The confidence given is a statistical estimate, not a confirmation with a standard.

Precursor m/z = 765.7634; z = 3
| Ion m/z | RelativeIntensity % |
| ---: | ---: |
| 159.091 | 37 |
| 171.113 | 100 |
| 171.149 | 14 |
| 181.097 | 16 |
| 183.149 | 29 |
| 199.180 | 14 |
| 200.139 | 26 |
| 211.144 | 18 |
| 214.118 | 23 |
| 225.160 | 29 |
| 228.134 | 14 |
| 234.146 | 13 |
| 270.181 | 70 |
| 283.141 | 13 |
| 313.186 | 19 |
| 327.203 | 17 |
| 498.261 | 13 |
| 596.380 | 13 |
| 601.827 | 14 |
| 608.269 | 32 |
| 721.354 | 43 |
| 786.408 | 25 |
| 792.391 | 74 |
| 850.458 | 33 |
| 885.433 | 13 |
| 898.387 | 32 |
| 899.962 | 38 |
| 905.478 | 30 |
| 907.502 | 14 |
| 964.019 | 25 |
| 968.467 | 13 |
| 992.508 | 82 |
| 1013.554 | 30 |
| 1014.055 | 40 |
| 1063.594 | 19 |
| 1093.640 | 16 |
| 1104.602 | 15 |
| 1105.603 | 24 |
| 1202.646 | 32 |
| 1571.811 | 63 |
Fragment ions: none made
Likeliest peptide: none found

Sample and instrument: Protein digestion was performed with trypsin. Spectra from Q Exactive HF.